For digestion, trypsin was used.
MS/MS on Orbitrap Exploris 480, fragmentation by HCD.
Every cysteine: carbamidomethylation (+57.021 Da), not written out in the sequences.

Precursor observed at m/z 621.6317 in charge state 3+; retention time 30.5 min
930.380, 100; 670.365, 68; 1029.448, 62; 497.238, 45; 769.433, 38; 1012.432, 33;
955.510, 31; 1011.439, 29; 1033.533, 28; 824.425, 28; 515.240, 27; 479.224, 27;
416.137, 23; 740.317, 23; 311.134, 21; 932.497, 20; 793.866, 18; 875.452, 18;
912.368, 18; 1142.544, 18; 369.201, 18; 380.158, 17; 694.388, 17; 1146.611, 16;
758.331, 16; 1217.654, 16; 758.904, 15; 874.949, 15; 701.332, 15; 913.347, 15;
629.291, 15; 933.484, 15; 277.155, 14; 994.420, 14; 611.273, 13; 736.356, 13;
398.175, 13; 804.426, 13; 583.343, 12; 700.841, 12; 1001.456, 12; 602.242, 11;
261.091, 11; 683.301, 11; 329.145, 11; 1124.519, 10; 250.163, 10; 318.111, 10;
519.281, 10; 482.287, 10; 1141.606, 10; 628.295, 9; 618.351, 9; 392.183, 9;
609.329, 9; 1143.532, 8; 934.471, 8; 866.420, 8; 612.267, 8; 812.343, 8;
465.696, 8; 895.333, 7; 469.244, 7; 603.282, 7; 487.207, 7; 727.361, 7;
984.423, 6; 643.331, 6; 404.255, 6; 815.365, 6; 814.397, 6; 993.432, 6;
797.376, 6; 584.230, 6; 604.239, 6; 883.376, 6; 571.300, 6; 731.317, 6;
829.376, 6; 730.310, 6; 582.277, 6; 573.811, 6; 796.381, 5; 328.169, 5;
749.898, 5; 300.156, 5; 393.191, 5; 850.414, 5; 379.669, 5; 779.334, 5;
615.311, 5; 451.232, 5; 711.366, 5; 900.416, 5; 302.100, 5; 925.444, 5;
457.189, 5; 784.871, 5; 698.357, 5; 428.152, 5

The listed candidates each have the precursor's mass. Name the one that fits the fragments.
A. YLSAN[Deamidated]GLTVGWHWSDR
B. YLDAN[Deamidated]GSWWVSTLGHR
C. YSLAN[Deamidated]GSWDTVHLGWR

B, that is, YLDAN[Deamidated]GSWWVSTLGHR. Compare the matched b and y ions: 4 for A, 14 for B and 1 for C.

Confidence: 98%
Identified fragments: 670.365 y(6), 769.433 y(7), 955.510 y(8), 793.866 y(14)++, 369.201 y(3), 277.155 b(2), 736.356 y(13)++, 700.841 y(12)++, 482.287 y(4), 1141.606 y(9), 392.183 b(3), 727.361 y(13)-H2O++, 643.331 y(11)++, 571.300 y(9)++, 850.414 y(15)++, 784.871 y(14)-H2O++